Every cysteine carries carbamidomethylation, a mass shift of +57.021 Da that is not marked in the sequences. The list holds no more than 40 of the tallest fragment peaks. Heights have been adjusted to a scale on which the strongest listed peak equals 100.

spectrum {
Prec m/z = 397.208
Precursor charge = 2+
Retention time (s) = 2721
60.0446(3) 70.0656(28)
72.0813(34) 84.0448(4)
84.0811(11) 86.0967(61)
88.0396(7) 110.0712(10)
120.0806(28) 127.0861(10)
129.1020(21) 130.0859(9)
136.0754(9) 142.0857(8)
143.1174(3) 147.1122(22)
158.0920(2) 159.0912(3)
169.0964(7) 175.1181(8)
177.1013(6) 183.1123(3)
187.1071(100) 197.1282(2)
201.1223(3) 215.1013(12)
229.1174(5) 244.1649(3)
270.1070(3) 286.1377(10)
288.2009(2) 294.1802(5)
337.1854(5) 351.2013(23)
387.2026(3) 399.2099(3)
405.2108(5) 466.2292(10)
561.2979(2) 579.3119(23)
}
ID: DVLDGFK [firm, 99%]
Mods: none
Formula: C36H56N8O12
Explained intensity: 75%
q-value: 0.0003
Species: Phaeodactylum tricornutum
Residues whose order the peaks leave open: D1-V2
Matched peaks: 147.1122 (y1); 294.1802 (y2); 351.2013 (y3); 466.2292 (y4); 579.3119 (y5); 215.1013 (b2); 129.1020 (y1-18); 130.0859 (y1-17); 561.2979 (y5-18); 88.0396 (a1); 187.1071 (a2); 201.1223 (internal-LD-28); 229.1174 (internal-LD); 286.1377 (internal-LDG); 72.0813 (immonium V); 84.0811 (immonium K-17); 86.0967 (immonium L/I); 120.0806 (immonium F)

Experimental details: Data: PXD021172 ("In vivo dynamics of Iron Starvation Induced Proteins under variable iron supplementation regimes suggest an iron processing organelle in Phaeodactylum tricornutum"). The biological material was derived from Phaeodactylum tricornutum. Sample details: material: cells. Peptides were produced with trypsin as the protease. The mass spectrometer was Q Exactive Plus.